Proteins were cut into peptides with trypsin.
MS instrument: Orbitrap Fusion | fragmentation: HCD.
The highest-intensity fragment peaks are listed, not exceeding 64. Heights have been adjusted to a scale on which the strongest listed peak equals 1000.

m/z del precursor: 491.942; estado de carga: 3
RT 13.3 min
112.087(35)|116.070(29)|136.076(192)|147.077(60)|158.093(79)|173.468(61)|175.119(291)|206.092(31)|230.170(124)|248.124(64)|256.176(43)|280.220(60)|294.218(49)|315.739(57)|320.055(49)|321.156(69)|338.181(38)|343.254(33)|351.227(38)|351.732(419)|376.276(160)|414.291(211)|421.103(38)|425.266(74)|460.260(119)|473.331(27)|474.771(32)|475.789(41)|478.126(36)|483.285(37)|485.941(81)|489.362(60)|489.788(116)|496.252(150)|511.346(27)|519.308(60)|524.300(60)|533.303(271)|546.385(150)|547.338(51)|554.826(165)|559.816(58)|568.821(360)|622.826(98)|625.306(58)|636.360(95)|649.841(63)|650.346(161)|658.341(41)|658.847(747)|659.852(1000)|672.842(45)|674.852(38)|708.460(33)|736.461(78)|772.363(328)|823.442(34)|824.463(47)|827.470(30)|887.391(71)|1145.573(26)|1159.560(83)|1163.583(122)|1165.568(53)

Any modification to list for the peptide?
Yes, this peptide has a TMT 6/10/11-plex tag on the N-terminus and a TMT 6/10/11-plex tag on K1.

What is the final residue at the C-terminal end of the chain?
R (arginine).

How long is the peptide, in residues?
8 residues.

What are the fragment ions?
R-NH3 immonium = 112.087 | Y immonium = 136.076 | y1-NH3 = 158.093 | y1 = 175.119 | cleaved tag = 230.170 | b1^2 = 294.218 | y2-NH3 = 321.156 | y2 = 338.181 | b2^2 = 351.732 | b3^2 = 425.266 | p-H2O^3 = 485.941 | b4^2 = 489.788 | y4 = 496.252 | b5-H2O^2 = 524.300 | b5^2 = 533.303 | b6-H2O^2 = 559.816 | b6^2 = 568.821 | y6 = 772.363 | y7 = 887.391

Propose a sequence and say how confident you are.
(tmt)-K(tmt)DFESAYR
P(correct): 99%